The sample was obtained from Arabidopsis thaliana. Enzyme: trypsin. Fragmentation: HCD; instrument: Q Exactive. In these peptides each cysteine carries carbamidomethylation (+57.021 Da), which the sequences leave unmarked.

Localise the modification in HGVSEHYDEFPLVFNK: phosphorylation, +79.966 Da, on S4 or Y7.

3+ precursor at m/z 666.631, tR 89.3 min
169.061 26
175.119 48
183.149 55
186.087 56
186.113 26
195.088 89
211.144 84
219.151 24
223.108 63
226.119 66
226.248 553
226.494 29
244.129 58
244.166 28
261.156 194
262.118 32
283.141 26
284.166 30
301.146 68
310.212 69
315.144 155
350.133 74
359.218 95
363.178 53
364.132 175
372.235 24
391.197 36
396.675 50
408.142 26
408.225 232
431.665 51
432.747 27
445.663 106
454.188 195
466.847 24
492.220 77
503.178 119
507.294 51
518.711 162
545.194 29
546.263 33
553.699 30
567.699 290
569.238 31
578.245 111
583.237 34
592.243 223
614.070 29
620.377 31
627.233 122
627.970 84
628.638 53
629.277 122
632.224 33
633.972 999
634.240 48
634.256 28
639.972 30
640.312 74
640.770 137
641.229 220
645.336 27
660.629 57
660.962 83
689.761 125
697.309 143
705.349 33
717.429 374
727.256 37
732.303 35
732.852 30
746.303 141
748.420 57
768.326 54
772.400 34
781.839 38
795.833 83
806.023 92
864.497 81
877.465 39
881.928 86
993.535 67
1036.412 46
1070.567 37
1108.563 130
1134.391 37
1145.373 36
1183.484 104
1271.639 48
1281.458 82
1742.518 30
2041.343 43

The site turns out to be S4: HGVS(+79.97)EHYDEFPLVFNK. The modification must be on S4, not on Y7, to fit b6^2 at 364.132, b6 at 727.256 and y10 at 1271.639.

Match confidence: 99%
Annotation: int. PL-CO 183.149, b2 195.088, int. PL 211.144, y2-NH3 244.129, y2 261.156, int. FN 262.118, int. PLV 310.212, b6-H3PO4^2 315.144, y6^2 359.218, b4-H3PO4 363.178, b6^2 364.132, y3-NH3 391.197, b7-H3PO4^2 396.675, int. YDE 408.142, y3 408.225, y7^2 432.747, b7^2 445.663, b8-H3PO4^2 454.188, b5-H3PO4 492.220, b8^2 503.178, y4 507.294, b9-H3PO4^2 518.711, b9^2 567.699, b10-H3PO4^2 592.243, y5 620.377, b6-H3PO4 629.277, b10-H2O^2 632.224, parent-H3PO4^3 633.972, b11-H3PO4^2 640.770, b10^2 641.229, parent-H2O^3 660.629, parent-NH3^3 660.962, b11^2 689.761, b12-H3PO4^2 697.309, y6 717.429, b6 727.256, b12^2 746.303, b13^2 795.833, y7 864.497, y15-H3PO4^2 881.928, y8 993.535, b9-H3PO4 1036.412, y9 1108.563, b9 1134.391, b10-H3PO4 1183.484, y10 1271.639, b10 1281.458